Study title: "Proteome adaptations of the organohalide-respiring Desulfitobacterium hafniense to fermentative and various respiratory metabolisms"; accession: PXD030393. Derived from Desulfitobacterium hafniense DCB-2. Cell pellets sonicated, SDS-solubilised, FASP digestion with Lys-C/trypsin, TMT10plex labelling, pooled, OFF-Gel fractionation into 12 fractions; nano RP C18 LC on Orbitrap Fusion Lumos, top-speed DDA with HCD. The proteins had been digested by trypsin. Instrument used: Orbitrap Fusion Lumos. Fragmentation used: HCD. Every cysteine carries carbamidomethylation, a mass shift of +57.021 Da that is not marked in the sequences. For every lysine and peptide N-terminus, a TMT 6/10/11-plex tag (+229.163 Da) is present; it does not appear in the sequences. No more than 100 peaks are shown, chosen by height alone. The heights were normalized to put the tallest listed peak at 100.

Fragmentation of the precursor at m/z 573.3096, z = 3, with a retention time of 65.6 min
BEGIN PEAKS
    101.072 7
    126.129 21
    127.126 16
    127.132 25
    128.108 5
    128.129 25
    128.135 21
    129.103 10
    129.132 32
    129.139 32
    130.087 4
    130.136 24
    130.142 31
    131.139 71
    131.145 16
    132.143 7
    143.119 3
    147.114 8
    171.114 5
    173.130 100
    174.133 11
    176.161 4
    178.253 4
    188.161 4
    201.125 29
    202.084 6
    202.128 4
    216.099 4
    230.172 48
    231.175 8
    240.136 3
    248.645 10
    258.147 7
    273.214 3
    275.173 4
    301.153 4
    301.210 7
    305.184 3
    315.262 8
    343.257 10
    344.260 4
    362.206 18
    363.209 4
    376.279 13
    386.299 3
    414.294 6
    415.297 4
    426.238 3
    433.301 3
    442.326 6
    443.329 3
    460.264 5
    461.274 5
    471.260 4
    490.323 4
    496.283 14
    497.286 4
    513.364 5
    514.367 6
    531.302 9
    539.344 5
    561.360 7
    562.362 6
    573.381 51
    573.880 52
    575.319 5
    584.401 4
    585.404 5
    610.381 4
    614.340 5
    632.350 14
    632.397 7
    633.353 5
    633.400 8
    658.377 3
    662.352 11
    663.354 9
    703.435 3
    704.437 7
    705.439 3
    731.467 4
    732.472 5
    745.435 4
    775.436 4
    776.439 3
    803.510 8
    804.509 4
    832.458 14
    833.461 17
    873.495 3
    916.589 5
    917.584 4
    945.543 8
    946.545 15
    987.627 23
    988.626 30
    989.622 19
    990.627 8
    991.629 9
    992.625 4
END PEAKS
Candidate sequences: {"M(ox)LNSQM(ox)AAAYK": "90%"}
Calculated mass: 1716.8945 Da; Mass error: +7.3 ppm; Bond coverage: 3 of 10; Species: Desulfitobacterium hafniense; Measured neutral mass: 1716.907 Da
Fragment annotation: 131.139: tag reporter | 230.172: whole tag | 129.139: tag reporter | 129.132: tag reporter | 130.142: tag reporter | 128.129: tag reporter | 127.132: tag reporter | 130.136: tag reporter | 126.129: tag reporter | 128.135: tag reporter | 127.126: tag reporter | 131.145: tag reporter | 376.279: y1 | 662.352: y10-H2O++ | 231.175: whole tag isotope | 101.072: imm. Q | 132.143: tag reporter isotope | 539.344: y2 | 610.381: y3